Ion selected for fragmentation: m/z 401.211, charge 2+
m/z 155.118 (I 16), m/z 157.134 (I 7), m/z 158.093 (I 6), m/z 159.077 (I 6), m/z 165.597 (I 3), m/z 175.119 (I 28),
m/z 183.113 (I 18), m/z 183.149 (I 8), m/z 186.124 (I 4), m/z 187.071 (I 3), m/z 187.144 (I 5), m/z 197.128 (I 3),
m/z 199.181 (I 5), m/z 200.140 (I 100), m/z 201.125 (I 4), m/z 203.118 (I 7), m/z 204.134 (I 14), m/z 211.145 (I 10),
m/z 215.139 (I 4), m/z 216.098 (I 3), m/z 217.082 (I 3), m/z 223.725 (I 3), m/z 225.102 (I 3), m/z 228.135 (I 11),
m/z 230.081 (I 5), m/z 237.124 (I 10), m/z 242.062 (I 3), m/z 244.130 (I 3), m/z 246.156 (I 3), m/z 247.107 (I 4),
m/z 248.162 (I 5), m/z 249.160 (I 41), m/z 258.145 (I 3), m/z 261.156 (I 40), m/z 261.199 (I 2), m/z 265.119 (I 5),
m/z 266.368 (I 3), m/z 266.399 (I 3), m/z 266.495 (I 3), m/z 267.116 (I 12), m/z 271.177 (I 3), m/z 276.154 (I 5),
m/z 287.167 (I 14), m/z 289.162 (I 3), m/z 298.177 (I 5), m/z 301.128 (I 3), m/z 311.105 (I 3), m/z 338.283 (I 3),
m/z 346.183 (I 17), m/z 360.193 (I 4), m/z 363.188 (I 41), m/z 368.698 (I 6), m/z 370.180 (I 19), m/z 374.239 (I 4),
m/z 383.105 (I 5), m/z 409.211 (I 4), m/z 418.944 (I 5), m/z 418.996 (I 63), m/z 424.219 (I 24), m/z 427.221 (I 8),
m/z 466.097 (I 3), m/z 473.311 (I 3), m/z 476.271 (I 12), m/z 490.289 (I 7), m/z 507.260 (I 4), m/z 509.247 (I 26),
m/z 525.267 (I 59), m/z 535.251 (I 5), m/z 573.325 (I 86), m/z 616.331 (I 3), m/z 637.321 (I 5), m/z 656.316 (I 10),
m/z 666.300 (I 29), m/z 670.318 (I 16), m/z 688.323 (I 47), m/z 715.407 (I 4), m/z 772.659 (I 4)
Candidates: {"IYTYGGK": "99%"}
Modified residues: none; Formula: C38H56N8O11; Monoisotopic mass: 800.4069 Da; Matched intensity: 21%; Bonds covered: 4 of 6; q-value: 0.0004; Source protein: M23ase beta-sheet core domain-containing protein (aq_1743, O67629); Residues: 296-302; Observed mass: 800.407 Da
Labelled peaks: y2-H2O = 186.124; y2 = 204.134; y3-NH3 = 244.130; a2 = 249.160; y3 = 261.156; b3-H2O = 360.193; y4 = 424.219; y5-H2O = 507.260; y5 = 525.267; y6-H2O = 670.318

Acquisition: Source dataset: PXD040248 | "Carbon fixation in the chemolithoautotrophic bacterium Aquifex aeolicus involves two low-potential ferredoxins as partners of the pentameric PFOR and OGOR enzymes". Source species: Aquifex aeolicus. Sample details: strain: VF5; material: cells; medium: SME mineral medium with thiosulfate under H2/CO2; time: late exponential phase; extract: total protein extract (5% SDS), S-Trap digestion. The enzyme used for digestion was trypsin. Fragment spectra were generated by HCD and measured on Q Exactive.